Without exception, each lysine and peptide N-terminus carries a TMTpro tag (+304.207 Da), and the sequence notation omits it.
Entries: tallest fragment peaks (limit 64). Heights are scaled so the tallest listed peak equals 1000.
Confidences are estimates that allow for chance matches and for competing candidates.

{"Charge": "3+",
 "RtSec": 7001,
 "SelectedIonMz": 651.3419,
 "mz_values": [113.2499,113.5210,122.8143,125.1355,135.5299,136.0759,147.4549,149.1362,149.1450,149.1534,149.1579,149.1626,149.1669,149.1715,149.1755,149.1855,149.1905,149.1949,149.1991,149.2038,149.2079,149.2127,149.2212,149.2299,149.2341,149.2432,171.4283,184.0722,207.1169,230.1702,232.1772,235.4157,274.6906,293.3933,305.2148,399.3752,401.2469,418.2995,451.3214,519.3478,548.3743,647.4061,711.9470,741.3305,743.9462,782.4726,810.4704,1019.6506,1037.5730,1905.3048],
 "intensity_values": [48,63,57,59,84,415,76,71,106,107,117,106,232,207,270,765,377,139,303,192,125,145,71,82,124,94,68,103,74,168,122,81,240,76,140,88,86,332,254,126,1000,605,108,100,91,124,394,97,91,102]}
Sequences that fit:
* LTQYMDGSGM[+15.9949]PK (55%)
* LTQYM[+15.9949]DGSGMPK (45%)
From protein: Calcium/calmodulin-dependent protein kinase type II subunit delta (Camk2d, Q6PHZ2); Protein positions: 434-445; Taxon: Mus musculus; Neutral mass: 1951.004 Da
Marked peaks for the first candidate: 136.0759 (imm Y); 274.6906 (y2++); 305.2148 (intact tag); 418.2995 (b1); 451.3214 (y1); 519.3478 (b2); 548.3743 (y2); 647.4061 (b3); 782.4726 (a4); 810.4704 (b4)

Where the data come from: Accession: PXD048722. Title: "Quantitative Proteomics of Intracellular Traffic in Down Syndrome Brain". Organism: Mus musculus. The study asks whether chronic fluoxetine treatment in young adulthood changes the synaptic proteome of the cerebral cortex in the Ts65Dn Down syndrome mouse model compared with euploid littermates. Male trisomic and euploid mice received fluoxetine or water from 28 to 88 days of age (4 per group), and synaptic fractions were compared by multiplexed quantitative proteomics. Conditions of this sample: strain: Ts65Dn x B6C3F1 offspring; material: cerebral cortex synaptic fraction; extract: Triton-insoluble synaptic fraction. Enzyme: trypsin. Analysis was carried out on Orbitrap Fusion.